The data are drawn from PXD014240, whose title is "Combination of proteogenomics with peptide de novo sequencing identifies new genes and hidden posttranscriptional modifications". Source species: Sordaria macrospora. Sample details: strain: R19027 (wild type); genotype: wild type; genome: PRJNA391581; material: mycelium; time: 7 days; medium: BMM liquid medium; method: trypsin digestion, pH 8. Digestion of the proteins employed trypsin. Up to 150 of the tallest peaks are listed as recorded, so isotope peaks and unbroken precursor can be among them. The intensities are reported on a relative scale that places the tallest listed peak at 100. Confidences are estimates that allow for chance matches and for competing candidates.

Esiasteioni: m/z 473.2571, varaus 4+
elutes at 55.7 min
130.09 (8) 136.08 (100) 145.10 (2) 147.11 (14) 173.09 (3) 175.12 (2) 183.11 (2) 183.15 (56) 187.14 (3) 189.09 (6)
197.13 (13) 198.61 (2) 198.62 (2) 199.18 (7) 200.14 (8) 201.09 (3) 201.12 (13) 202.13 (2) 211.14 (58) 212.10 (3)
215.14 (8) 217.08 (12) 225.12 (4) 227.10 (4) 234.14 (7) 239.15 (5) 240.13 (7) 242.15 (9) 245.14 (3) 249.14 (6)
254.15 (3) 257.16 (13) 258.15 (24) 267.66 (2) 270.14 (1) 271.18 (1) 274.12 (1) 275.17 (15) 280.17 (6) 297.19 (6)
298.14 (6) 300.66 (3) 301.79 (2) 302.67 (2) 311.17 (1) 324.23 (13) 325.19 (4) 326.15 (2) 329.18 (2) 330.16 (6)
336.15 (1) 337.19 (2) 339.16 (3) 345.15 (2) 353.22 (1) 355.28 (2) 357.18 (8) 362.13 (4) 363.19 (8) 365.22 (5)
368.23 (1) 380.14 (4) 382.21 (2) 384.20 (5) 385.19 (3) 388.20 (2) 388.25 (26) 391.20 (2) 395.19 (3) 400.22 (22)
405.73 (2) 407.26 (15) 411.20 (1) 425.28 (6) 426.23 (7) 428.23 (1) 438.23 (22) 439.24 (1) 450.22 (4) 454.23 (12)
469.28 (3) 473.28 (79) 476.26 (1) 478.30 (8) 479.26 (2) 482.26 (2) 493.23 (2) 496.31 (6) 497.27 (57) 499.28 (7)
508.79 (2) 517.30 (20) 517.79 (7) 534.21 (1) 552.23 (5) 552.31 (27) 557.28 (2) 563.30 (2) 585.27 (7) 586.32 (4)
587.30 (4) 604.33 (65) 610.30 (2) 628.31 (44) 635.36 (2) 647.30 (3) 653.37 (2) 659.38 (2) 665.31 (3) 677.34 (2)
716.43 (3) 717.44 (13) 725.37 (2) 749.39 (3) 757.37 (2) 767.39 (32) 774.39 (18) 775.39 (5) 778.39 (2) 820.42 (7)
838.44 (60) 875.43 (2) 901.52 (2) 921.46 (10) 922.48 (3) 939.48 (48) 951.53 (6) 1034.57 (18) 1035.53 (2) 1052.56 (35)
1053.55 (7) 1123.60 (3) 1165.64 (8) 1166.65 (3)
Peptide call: AKAEPMPLITAYSEIQK - 0.99
PTMs: none
Formula: C85H140N20O26S
Matched intensity: 72%
Bond coverage: 15 of 16
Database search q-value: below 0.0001
Source protein: DJ-1/PfpI domain-containing protein (SMACR_00892, A0A8S8ZPG9)
Labelled peaks:
ion	m/z
y1-NH3+	130.09
Y immonium	136.08
internal-TA-CO	145.10
y1+	147.11
internal-TA	173.09
b2-NH3+	183.11
internal-PL-CO	183.15
internal-IT-CO	187.14
internal-SE-CO	189.09
internal-IT-H2O	197.13
b2+	200.14
internal-AE	201.09
internal-PL	211.14
internal-IT	215.14
internal-SE	217.08
internal-EP	227.10
b5-H2O++	240.13
internal-IQ	242.15
b5++	249.14
b3-NH3+	254.15
y2-H2O+	257.16
y2-NH3+	258.15
b3+	271.18
y2+	275.17
internal-AEP	298.14
y5++	302.67
internal-PLI	324.23
internal-KAE	329.18
internal-SEI	330.16
internal-TAY	336.15
internal-YSE-H2O	362.13
b7++	363.19
internal-YSE	380.14
b4-H2O+	382.21
y6++	384.20
y3+	388.25
b4+	400.22
y7-NH3++	411.20
internal-PLIT	425.28
internal-KAEP	426.23
internal-PMPL	439.24
a5+	469.28
b9++	476.26
b5-H2O+	479.26
internal-YSEI	493.23
internal-PLITA	496.31
b5+	497.27
y4-H2O+	499.28
y4+	517.30
b10-H2O++	517.79
y5-H2O+	586.32
y5-NH3+	587.30
y5+	604.33
b6-H2O+	610.30
b6+	628.31
internal-PMPLIT	653.37
b7+	725.37
y6-H2O+	749.39
y6+	767.39
y7-H2O+	820.42
b8+	838.44
y8-H2O+	921.46
y8+	939.48
b9+	951.53
b10-H2O+	1034.57
y9-NH3+	1035.53
b10+	1052.56
b11+	1123.60
y10+	1165.64
y10+ isotope	1166.65